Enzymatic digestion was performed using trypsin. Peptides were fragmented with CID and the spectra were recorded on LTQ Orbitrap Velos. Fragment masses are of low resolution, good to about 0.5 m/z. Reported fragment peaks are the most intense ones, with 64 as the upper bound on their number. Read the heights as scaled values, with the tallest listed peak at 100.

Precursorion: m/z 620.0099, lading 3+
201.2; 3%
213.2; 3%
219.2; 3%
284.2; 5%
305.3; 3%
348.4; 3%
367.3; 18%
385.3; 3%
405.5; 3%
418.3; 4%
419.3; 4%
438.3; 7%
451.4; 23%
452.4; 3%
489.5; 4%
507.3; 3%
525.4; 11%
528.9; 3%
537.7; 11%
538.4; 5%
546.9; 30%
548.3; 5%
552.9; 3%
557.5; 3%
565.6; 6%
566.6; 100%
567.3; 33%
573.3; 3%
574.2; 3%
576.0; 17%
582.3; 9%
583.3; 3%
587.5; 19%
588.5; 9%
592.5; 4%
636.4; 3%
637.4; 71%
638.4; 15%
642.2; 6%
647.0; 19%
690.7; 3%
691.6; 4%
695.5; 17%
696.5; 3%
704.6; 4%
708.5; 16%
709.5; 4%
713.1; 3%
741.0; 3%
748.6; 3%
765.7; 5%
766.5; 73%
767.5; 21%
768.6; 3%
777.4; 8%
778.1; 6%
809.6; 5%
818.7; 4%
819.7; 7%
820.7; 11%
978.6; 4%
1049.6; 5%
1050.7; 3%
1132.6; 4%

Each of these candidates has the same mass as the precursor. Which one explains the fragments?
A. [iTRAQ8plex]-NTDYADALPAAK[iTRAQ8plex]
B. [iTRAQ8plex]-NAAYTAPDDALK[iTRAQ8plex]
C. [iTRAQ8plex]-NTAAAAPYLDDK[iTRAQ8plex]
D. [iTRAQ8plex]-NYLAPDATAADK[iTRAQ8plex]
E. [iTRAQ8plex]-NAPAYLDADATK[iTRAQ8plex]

Candidate D. The b and y ions that match come to 4 for A, 2 for B, 4 for C, 14 for D and 7 for E.

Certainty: 99%
Annotation: 419.3 is b1+, 451.4 is y1+, 452.4 is y1+ isotope, 525.4 is b7++, 546.9 is y8++, 566.6 is y2+, 576.0 is b8++, 582.3 is b2+ or y9++, 637.4 is y3+, 638.4 is y3+ isotope, 647.0 is b10++, 695.5 is b3+, 696.5 is b3+ isotope, 708.5 is y4+, 709.5 is y4+ isotope, 766.5 is b4+, 767.5 is b4+ isotope, 809.6 is y5+, 978.6 is b6+, 1049.6 is b7+, 1050.7 is b7+ isotope